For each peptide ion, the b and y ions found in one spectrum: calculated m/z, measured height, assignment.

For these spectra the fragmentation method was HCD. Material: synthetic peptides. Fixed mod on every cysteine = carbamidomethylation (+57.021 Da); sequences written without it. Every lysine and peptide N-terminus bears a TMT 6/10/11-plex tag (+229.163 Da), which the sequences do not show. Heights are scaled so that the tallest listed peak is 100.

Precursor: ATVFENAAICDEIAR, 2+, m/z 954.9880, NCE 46
BEGIN PEAKS
175.119 (85.01) = y1+
246.156 (16.00) = y2+
301.207 (93.99) = b1+
359.240 (28.00) = y3+
402.255 (100.00) = b2+
488.283 (50.98) = y4+
501.323 (62.01) = b3+
603.310 (8.00) = y5+
648.392 (36.01) = b4+
763.340 (5.00) = y6+
777.434 (35.01) = b5+
876.424 (2.00) = y7+
891.477 (25.00) = b6+
947.461 (3.00) = y8+
962.514 (12.00) = b7+
1018.499 (3.00) = y9+
1033.552 (6.00) = b8+
1132.542 (3.00) = y10+
1261.584 (1.00) = y11+
1408.653 (1.00) = y12+
END PEAKS

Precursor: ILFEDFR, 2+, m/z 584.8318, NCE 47
BEGIN PEAKS
175.119 (38.99) = y1+
322.187 (100.00) = y2+
343.254 (37.99) = b1+
437.214 (4.00) = y3+
456.338 (25.00) = b2+
603.407 (8.00) = b3+
713.325 (1.00) = y5+
732.449 (4.00) = b4+
826.409 (2.00) = y6+
847.476 (5.00) = b5+
END PEAKS

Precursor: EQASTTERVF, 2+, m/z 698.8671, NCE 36
BEGIN PEAKS
166.086 (11.00) = y1+
265.155 (8.00) = y2+
359.213 (50.00) = b1+
421.256 (30.00) = y3+
487.271 (32.01) = b2+
550.298 (7.00) = y4+
558.308 (34.01) = b3+
566.793 (100.00) = b8++
645.341 (39.99) = b4+
651.346 (7.00) = y5+
746.388 (40.99) = b5+
752.394 (7.00) = y6+
839.426 (23.00) = y7+
847.436 (33.01) = b6+
910.463 (32.01) = y8+
976.478 (43.99) = b7+
1038.521 (54.98) = y9+
END PEAKS